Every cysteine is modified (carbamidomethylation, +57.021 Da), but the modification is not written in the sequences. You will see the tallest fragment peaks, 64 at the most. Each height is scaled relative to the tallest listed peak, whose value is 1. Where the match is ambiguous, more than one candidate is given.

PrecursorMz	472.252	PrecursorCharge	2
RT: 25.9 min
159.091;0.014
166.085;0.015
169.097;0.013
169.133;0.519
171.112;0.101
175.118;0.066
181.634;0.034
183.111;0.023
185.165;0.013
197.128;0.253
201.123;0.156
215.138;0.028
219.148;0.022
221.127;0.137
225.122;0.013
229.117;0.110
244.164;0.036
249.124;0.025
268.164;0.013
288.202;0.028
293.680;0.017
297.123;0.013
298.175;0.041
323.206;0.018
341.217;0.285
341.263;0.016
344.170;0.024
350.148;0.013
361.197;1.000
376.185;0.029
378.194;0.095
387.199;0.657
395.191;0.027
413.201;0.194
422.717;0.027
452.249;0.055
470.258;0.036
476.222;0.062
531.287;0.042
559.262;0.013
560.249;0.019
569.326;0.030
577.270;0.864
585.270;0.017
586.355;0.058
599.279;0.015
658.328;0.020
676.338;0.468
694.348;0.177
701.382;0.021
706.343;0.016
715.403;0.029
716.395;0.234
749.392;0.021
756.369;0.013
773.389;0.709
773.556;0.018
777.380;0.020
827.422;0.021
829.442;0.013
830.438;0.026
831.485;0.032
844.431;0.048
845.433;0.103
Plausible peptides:
#1 VAPVTDWR, probability 0.99
PTMs: none; Monoisotopic mass: 942.4923 Da; Backbone bonds with an ion: 7 of 7; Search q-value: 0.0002; Cleavage: one end was not made by the enzyme
Peak annotations: 159.091 Imm-W, 169.097 int. AP, 169.133 int. PV-CO, 171.112 b2, 175.118 y1, 183.111 int. VT-H2O, 197.128 int. PV, 201.123 int. VT, 268.164 b3, 298.175 int. PVT, 344.170 y2-NH3, 361.197 y2, 378.194 y6-H2O 2+, 387.199 y6 2+, 413.201 int. PVTD, 422.717 y7 2+, 476.222 y3, 559.262 y4-H2O, 560.249 y4-NH3, 577.270 y4, 599.279 int. PVTDW, 658.328 y5-H2O, 676.338 y5, 756.369 y6-NH3, 773.389 y6, 844.431 y7

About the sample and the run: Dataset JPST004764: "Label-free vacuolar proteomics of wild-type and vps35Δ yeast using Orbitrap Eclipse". The sample is from Saccharomyces cerevisiae. Experimental condition: strain: BY4741; material: isolated vacuoles; genotype: wild type; time: stationary phase. enzyme=trypsin. Run on Orbitrap Eclipse, fragmented with HCD.